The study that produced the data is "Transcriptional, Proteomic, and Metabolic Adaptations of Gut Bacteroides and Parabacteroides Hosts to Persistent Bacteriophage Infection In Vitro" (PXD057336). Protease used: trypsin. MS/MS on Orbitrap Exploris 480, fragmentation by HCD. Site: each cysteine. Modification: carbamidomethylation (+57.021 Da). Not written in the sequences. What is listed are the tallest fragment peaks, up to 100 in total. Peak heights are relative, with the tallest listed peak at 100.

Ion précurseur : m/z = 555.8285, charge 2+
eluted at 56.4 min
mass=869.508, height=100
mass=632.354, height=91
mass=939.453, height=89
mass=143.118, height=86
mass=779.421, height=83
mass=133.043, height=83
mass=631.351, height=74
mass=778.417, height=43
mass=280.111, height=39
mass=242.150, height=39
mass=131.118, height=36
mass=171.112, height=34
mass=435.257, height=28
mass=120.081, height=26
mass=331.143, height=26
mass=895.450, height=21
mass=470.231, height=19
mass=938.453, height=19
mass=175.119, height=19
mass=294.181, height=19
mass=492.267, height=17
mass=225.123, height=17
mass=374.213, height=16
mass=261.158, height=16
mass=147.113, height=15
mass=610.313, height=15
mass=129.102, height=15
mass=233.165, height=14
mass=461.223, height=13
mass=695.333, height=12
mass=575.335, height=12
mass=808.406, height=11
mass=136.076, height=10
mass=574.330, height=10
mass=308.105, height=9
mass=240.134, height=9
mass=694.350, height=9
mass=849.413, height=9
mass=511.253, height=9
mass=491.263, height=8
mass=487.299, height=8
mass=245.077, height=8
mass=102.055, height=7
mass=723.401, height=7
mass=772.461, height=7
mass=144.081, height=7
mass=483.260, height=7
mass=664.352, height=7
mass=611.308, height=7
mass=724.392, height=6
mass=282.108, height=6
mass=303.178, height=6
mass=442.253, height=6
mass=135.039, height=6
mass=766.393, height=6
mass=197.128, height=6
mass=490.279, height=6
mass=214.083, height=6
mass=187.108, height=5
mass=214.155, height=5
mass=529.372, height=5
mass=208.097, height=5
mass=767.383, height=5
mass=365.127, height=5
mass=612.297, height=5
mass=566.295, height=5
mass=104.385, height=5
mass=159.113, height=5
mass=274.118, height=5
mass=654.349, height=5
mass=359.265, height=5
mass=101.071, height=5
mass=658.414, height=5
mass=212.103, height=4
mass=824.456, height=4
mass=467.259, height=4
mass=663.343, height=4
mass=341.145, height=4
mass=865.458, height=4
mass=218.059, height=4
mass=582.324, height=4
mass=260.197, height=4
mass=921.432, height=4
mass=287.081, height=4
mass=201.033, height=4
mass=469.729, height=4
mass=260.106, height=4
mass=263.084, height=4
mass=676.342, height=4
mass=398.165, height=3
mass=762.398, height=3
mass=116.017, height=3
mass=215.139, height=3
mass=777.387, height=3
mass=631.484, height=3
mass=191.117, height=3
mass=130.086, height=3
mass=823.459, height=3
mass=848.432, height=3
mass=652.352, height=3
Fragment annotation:
y1 +K: 147.113
y2 +L: 260.197
y3 +V: 359.265
y5 +GI: 529.372
y6 +E: 658.414
y7 +N: 772.461
y8 +P: 869.508
y8++: 435.257
b2 +LQ: 242.150
y1-H2O: 129.102
y1-NH3: 130.086
y9-H2O++: 490.279
b2-NH3: 225.123
a2: 214.155
imm Q: 101.071
imm E: 102.055
Best match: LQPNEGIVLK
Estimated probability: 0.99
Other candidates: none close
Chemical formula: C50H87N13O15 | Calculated mass: 1109.6445 Da | Precursor error: -1.8 ppm | Intensity explained: 18% | Bonds covered: 7 of 9 | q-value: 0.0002 | Observed mass: 1109.642 Da
Probably co-isolated: AVCFGSLAQR (2+), giving b2 171.112, y1 175.119, y2 303.178, b3 331.143, y3 374.213, y4 487.299, y5 574.330, y6 631.351, y7 778.417, y8 938.453